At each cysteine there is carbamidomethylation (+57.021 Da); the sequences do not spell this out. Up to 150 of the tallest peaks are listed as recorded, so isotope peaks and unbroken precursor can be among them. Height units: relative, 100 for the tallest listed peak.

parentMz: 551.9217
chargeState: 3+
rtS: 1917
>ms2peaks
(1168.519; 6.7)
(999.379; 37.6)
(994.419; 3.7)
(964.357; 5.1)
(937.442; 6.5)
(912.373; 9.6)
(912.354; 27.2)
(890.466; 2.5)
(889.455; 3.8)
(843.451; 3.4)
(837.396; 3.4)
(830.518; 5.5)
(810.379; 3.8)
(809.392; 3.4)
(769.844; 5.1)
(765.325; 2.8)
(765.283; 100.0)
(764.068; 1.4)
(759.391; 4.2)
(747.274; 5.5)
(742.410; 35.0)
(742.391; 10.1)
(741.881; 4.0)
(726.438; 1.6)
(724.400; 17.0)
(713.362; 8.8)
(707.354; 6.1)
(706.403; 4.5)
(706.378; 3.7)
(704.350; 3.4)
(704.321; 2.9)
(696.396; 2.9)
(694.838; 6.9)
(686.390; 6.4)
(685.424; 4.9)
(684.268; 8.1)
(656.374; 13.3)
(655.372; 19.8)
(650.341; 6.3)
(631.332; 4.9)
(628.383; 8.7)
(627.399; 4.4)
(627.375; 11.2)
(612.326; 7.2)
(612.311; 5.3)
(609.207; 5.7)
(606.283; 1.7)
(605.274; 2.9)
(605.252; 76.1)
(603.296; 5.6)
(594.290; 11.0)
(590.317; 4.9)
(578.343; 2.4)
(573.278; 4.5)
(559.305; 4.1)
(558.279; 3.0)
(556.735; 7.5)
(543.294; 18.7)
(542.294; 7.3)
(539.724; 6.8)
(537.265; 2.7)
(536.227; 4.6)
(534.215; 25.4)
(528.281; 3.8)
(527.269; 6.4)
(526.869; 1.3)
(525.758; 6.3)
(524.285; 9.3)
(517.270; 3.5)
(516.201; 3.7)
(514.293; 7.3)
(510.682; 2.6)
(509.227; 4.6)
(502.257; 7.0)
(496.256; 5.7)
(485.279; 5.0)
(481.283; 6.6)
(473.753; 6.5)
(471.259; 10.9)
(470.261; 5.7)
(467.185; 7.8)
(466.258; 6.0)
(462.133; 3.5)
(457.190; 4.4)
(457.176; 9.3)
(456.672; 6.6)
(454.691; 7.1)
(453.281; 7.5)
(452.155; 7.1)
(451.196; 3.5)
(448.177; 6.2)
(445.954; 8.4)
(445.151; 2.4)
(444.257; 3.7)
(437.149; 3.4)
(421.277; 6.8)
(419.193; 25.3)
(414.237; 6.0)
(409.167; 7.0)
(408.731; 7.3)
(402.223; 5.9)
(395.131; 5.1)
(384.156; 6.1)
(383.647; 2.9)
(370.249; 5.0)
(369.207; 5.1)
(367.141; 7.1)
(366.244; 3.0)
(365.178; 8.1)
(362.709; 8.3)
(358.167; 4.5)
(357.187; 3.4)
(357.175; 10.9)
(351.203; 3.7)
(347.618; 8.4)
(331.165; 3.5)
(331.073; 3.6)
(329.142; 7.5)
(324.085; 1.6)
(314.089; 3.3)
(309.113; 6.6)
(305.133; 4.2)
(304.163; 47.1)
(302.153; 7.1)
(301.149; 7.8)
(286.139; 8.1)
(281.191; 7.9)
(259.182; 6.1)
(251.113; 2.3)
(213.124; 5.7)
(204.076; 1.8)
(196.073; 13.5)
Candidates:
#1 GKDGIAISFCADDER - 99%
Molecular formula: C68H108N20O26S
Explained intensity: 47%
Bonds covered: 11 of 14
Observed mass: 1652.743 Da
Order not fixed by the main ion series: G1-D3, E14-R15
Ions assigned:
- y2, 304.163
- y3, 419.193
- y4, 534.215
- y5, 605.252
- y6, 765.283
- y7, 912.354
- y7++, 456.672
- y8, 999.379
- y9++, 556.735
- b3, 301.149
- b4, 358.167
- b5, 471.259
- b6, 542.294
- b7, 655.372
- b8, 742.410
- y4-H2O, 516.201
- y6-H2O, 747.274
- b6-H2O, 524.285
- b8-H2O, 724.400
- b8-H2O++, 362.709
- internal DGI, 286.139
- internal DGIA, 357.175
- internal KDGI, 414.237
- b7 isotope, 656.374

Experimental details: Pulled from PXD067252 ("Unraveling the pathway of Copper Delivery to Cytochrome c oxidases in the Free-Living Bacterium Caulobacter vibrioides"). Species of origin: Caulobacter vibrioides NA1000. The sample: strain: NA1000; material: whole cells. Proteins were digested with trypsin. The mass spectrometer used for acquisition was timsTOF Pro.